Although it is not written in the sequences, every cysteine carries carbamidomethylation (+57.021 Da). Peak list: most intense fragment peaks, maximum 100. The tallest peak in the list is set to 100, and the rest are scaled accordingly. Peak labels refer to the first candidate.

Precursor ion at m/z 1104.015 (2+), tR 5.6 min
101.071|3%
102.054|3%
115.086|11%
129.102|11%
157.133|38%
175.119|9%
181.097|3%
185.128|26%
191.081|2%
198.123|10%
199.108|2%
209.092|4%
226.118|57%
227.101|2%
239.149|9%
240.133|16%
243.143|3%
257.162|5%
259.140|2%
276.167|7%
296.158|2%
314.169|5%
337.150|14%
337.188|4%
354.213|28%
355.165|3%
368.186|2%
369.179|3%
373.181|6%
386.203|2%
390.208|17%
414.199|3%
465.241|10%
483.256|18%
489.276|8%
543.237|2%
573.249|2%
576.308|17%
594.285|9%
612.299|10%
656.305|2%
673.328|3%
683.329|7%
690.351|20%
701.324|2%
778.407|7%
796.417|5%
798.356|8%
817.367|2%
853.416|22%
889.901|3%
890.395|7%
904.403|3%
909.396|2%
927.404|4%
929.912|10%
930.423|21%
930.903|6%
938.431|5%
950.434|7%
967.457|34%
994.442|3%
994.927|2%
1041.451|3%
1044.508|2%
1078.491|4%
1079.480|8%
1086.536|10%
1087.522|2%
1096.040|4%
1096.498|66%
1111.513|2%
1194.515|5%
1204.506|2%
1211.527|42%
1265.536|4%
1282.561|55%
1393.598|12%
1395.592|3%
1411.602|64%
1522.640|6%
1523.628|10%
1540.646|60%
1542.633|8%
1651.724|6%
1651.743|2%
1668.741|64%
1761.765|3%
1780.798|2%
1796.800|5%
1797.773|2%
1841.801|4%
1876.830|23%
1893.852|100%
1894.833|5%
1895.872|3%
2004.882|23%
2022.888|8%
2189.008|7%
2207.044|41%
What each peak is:
mz,ion
1893.85,y(16)
1096.50,y(9)
1411.60,y(12)
1668.74,y(14)
1540.65,y(13)
226.12,PQ internal
1282.56,y(11)
1211.53,y(10)
157.13,a(2)
967.46,y(8)
354.21,PQK internal
185.13,b(2)
2004.88,y(17)-H2O
1876.83,y(16)-NH3
853.42,y(7)
690.35,y(6)
483.26,EPQK internal
576.31,y(5)
390.21,y(3)
1393.60,y(12)-H2O
198.12,PQ-CO internal
1523.63,y(13)-NH3
612.30,PQKEE internal
175.12,y(1)
489.28,y(4)
1079.48,y(9)-NH3
2022.89,y(17)
890.40,y(15)-NH3^2+
276.17,y(2)
778.41,b(7)-H2O
950.43,y(8)-NH3
683.33,PQKEEA internal
1651.72,y(14)-NH3
1522.64,y(13)-H2O
373.18,y(3)-NH3
796.42,b(7)
257.16,QK internal
314.17,b(3)
1796.80,y(15)
938.43,y(16)-H2O^2+
1078.49,y(9)-H2O
209.09,EP-H2O internal
1265.54,y(11)-NH3
101.07,imm Q
673.33,y(6)-NH3
889.90,y(15)-H2O^2+
102.05,imm E
296.16,b(3)-H2O
199.11,EP-CO internal
227.10,EP internal
259.14,y(2)-NH3
386.20,QKE internal
1111.51,b(10)
ID: AIEPQKEEADENYNSVNTR
Certainty: secure
Alternative assignments: n/a
Modified residues: none; Monoisotopic mass: 2206.0138 Da; Share of listed intensity explained: 77%; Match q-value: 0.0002; Residues the ladder does not order: A1-I2

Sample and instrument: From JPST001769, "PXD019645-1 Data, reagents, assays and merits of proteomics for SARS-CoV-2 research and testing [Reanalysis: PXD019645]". Cleavage enzyme: trypsin. Instrument = Orbitrap Fusion Lumos.